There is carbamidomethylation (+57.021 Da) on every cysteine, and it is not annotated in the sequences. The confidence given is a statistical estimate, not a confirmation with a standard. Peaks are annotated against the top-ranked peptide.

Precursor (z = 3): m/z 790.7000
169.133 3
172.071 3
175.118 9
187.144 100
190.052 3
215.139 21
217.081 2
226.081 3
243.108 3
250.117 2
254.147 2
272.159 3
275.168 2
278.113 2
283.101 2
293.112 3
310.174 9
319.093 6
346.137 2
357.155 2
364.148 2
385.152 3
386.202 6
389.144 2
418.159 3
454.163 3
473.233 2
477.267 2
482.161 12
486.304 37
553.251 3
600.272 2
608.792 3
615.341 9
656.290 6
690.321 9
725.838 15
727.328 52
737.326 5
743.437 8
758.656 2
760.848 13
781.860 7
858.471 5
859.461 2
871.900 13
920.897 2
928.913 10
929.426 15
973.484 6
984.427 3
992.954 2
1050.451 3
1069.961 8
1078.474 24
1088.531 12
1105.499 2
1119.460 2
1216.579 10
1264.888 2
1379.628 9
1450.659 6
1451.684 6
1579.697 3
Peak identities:
- 175.12: y1
- 486.30: y4
- 615.34: y5
- 743.44: y6
- 858.47: y7
- 973.48: y8
- 1088.53: y9
- 1216.58: y10
- 608.79: y10++
- 1379.63: y11
- 690.32: y11++
- 1450.66: y12
- 725.84: y12++
- 1579.70: y13
- 871.90: y14++
- 928.91: y15++
- 992.95: y16++
- 1078.47: y18++
- 215.14: b2
- 272.16: b3
- 386.20: b4
- 600.27: y10-NH3++
- 781.86: y13-NH3++
- 984.43: y16-NH3++
- 1069.96: y18-NH3++
- 254.15: b3-H2O
- 187.14: a2
- 172.07: internal GN
- 243.11: internal NQ
- 250.12: internal NY-CO
- 278.11: internal NY
- 293.11: internal YE
- 346.14: internal YEA-H2O
- 364.15: internal YEA
Putative IDs:
1. TLGNQNYEAYQDDDKEPTLR (secure, 99%)
Modifications: none
Error: +0.4 ppm
Explained intensity: 67%
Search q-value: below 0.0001
Source protein: MAM domain-containing protein (TRIADDRAFT_64188, B3S5U0)
Residues: 4146-4165
Neutral mass: 2369.078 Da

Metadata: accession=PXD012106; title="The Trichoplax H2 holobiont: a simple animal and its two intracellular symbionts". The sample was sourced from Trichoplax sp. H2. The sample: material: whole animals. The peptides result from digestion with trypsin. Spectra were recorded on Q Exactive using HCD fragmentation.